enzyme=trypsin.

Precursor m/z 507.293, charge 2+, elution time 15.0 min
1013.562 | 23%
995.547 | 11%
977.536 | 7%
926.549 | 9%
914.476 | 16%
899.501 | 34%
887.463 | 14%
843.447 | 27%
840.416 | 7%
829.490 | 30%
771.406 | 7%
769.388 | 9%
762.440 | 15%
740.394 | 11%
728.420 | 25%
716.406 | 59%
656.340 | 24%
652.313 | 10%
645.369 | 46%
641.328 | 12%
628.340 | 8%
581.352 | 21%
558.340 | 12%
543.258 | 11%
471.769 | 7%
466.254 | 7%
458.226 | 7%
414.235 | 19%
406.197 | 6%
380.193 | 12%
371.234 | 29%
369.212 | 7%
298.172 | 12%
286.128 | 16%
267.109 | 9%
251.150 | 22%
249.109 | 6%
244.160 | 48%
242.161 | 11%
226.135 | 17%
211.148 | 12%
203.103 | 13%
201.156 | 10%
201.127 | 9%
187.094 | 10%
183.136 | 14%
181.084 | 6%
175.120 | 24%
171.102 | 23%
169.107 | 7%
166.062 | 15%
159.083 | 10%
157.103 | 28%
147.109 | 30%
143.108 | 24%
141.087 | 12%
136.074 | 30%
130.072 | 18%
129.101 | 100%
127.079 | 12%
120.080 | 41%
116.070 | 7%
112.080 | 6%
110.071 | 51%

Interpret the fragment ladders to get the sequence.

Precursor m/z 507.293, charge 2+, neutral mass 1012.571 Da.

y series, read from the C-terminus, starting from water plus a proton (19.018):
y1 175.120: +156.102 = R
y? 558.340: +383.220 = a gap of unknown composition
y? 645.369: +87.029 = S
y? 716.406: +71.037 = A
y? 829.490: +113.084 = L/I
y? 926.549: +97.059 = P
From the last y ion to the whole peptide (MH+): 87.03 = S

b-ion series, N-terminus onward, starting at 1.007 (a proton):
b? 298.172: +297.165 = a gap of unknown composition
b? 369.212: +71.040 = A

Combined: SPLAS[gap 383.220]R. These steps give only the mass of each gap. L is written for L/I.

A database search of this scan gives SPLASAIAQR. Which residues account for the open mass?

Gap 383.220 -> AIAQ (383.217)
Total: 1012.567 Da calculated, 1012.571 Da from the precursor.

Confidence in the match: confident, 99%
Annotated peaks: 175.120 y1; 298.172 b3; 369.212 b4; 558.340 y5; 628.340 y6-NH3; 645.369 y6; 716.406 y7; 829.490 y8; 926.549 y9